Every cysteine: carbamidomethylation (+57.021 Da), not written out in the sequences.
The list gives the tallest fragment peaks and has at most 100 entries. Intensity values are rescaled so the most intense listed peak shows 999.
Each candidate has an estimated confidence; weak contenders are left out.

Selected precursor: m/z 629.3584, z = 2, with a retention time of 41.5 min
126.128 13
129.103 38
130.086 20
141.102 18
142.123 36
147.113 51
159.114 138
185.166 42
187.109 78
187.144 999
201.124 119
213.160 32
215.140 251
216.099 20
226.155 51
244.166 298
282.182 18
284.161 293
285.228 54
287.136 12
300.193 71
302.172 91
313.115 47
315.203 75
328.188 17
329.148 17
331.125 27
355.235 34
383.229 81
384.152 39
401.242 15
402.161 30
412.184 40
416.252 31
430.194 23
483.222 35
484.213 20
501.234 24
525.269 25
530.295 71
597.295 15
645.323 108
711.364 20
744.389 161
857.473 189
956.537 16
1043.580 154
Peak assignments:
147.113: y1
244.166: y2
315.203: y3
416.252: y4
530.295: y5
645.323: y6
744.389: y7
857.473: y8
956.537: y9
1043.580: y10
215.140: b2
302.172: b3
401.242: b4
129.103: y1-H2O
130.086: y1-NH3
226.155: y2-H2O
284.161: b3-H2O
383.229: b4-H2O
187.144: a2
159.114: SV-CO internal
185.166: VI-CO internal
187.109: SV internal
201.124: LS internal
213.160: VI internal
216.099: NT internal
282.182: LSV-H2O internal
287.136: NTA internal
300.193: LSV internal
313.115: DNT-H2O internal
328.188: IVD internal
329.148: VDN internal
331.125: DNT internal
402.161: DNTA internal
430.194: VDNT internal
Peptide call: TLSVIVDNTAPK
Estimated confidence: 0.99
Close rivals: none found
Modified residues: none; Chemical formula: C55H96N14O19; Calculated mass: 1256.6976 Da; Explained intensity: 91%; Protein match: Cadherin domain-containing protein (HMPREF9195_00103, A0AA87THL0); Location: 106-117

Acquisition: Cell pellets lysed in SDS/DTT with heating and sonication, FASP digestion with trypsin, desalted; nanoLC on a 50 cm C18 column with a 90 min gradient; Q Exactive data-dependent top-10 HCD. Sample details: material: cell pellet. Protease used: trypsin. The measurements were made on Q Exactive.